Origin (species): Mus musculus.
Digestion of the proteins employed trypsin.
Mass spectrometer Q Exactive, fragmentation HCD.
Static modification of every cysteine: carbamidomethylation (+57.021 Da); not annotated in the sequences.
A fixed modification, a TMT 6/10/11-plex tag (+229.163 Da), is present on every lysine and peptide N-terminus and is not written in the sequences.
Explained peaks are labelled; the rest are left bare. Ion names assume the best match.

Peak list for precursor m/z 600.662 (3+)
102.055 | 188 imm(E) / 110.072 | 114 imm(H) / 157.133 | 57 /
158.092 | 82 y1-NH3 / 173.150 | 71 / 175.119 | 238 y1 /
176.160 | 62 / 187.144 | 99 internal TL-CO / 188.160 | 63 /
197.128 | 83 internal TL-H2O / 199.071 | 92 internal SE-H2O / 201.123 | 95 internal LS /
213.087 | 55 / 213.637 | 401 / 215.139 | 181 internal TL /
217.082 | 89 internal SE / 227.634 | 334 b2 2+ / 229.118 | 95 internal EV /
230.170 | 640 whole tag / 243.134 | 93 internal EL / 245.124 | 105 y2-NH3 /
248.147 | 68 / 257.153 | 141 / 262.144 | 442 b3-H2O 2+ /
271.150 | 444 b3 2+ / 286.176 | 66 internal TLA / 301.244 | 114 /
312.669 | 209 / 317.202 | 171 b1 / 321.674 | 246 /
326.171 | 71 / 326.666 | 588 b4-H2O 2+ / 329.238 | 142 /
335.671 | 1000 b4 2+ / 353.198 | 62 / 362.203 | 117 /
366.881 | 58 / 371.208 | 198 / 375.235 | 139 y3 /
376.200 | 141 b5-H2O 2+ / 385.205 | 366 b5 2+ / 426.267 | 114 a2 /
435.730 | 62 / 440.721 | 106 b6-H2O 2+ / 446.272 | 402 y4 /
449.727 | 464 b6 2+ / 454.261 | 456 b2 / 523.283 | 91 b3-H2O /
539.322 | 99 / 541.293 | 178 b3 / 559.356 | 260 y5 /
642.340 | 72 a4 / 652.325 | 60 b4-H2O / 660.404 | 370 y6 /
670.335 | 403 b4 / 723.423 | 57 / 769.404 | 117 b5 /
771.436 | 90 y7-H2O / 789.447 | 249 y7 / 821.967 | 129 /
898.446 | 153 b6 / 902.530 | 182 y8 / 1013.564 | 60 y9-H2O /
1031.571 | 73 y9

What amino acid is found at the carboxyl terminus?
R, that is, arginine.

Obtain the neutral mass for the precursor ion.
1798.964 Da, found by subtracting 1.00728 from the m/z and multiplying the difference by 3.

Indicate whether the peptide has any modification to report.
None.

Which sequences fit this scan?
1. SHSEVELETLALSR: secure, 99%

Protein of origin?
Perilipin-5 (Plin5, Q8BVZ1), residues 290 to 303.

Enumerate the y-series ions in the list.
y1, y3, y4, y5, y6, y7, y8 and y9.

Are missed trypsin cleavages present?
No missed cleavages.